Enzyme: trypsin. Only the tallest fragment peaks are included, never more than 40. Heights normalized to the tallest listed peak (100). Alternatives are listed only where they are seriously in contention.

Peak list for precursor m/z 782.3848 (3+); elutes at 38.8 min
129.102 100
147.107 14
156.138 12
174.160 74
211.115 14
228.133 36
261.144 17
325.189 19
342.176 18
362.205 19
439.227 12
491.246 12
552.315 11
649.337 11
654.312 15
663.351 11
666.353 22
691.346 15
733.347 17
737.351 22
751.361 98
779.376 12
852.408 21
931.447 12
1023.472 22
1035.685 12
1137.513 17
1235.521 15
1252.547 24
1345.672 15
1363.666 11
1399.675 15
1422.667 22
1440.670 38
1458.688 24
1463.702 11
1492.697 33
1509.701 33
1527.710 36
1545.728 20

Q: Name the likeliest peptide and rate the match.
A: VQNPLNLASGVDNGNTPYETNK (0.99)

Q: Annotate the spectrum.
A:
- y1-H2O, 129.102
- y6, 751.361
- b2, 228.133
- y11, 1252.547
- y9, 1023.472
- b6, 666.353
- y7, 852.408
- y3, 362.205
- internal NPL, 325.189
- b3, 342.176
- y6-H2O, 733.347
- y10, 1137.513
- y11-NH3, 1235.521
- y5, 654.312
- y4, 491.246
- b4, 439.227
- b5, 552.315
- b6-NH3, 649.337

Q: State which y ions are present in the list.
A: y3, y4, y5, y6, y7, y9, y10 and y11.